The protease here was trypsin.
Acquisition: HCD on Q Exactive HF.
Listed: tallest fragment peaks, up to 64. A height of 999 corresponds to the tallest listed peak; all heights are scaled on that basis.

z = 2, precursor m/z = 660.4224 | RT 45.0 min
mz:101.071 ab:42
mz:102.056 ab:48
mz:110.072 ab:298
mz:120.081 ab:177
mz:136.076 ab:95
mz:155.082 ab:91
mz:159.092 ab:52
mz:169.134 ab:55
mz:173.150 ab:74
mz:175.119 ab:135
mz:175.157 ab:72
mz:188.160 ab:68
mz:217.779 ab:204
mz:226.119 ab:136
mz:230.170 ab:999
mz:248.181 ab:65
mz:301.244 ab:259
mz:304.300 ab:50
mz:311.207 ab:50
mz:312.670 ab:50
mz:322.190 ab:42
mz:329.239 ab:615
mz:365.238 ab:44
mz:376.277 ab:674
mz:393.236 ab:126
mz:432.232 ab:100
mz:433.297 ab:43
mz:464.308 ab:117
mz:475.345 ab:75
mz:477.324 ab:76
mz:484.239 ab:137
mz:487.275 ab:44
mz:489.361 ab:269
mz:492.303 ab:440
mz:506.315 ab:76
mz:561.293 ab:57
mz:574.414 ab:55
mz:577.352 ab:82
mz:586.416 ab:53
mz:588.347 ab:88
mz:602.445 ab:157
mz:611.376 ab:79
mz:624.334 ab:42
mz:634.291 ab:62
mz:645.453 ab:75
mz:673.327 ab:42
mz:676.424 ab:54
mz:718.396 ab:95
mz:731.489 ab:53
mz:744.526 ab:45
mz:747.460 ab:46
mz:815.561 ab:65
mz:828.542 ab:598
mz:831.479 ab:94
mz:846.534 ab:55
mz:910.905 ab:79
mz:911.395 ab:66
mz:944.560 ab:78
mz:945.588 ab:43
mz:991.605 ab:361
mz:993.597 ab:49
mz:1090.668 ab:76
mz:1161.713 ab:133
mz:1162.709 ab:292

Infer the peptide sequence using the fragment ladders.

The neutral mass calculated from the precursor m/z 660.4224 and charge 2+ is 1318.830 Da.

y ladder from the C-terminus, baseline water + proton = 19.018:
y1 376.277: +357.259 = K(+229.16)
y2 489.361: +113.084 = L/I
y3 602.445: +113.084 = L/I
y4 731.489: +129.044 = E
y5 828.542: +97.053 = P
y6 991.605: +163.063 = Y
From the last y ion to the whole peptide (MH+): 328.23 = V with the terminal +229.16

We read the b series from the N-terminus, starting from a proton (1.007):
b1 329.239: +328.232 = V with the terminal +229.16
b2 492.303: +163.064 = Y
b4 718.396: +226.093 = possibly E + P (order not shown)
b5 831.479: +113.083 = L/I
b6 944.560: +113.081 = L/I
What is left from the last b ion to MH+ less water: 357.27 = K(+229.16)

With a calculated mass of 1318.827 Da, (+229.16)-VYPELLK(+229.16) is the matched peptide. The masses do not tell L from I, so that choice is not read from the ladders.

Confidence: almost certain, 99%
Assigned peaks: [(102.06, "Imm-E"), (136.08, "Imm-Y"), (230.17, "cleaved tag"), (301.24, "a1+"), (329.24, "b1+"), (376.28, "y1+"), (464.31, "a2+"), (489.36, "y2+"), (492.30, "b2+"), (602.45, "y3+"), (718.40, "b4+"), (731.49, "y4+"), (828.54, "y5+"), (831.48, "b5+"), (944.56, "b6+"), (991.61, "y6+")]